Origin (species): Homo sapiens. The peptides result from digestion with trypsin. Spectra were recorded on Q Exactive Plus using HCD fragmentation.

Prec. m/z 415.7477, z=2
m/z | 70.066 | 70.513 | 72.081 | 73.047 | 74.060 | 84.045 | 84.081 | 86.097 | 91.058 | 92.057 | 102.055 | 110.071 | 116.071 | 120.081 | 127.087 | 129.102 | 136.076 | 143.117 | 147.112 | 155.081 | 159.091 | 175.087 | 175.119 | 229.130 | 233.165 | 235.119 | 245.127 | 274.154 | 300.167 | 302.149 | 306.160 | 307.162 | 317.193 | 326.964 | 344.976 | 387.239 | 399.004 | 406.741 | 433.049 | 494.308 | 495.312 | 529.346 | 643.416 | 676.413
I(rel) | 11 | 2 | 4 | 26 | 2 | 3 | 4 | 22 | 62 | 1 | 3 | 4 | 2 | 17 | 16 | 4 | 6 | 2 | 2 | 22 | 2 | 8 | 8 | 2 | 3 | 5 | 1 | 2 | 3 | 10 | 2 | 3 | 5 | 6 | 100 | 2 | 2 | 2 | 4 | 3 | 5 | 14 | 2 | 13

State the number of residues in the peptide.
It contains 8 residues.

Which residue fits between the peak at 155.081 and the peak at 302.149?
The spacing of 147.068 matches phenylalanine (F), whose residue mass is 147.068.

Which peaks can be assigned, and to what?
70.066 immonium P; 72.081 immonium V; 86.097 immonium L/I; 120.081 immonium F; 127.087 a2; 155.081 b2; 175.119 y1; 229.130 y2-17; 274.154 a3; 300.167 y3-17; 302.149 b3; 317.193 y3; 387.239 y7^2; 406.741 precursor-18^2; 529.346 y5; 676.413 y6

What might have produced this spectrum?
GPFIVAAR
Probability correct: 98%

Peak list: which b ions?
b2 and b3.

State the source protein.
Uncharacterized protein KIAA1671 (KIAA1671, Q9BY89), residues 911 to 918.

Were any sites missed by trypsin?
Missed sites: 0.

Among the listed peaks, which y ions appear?
y1, y3, y5, y6 and y7.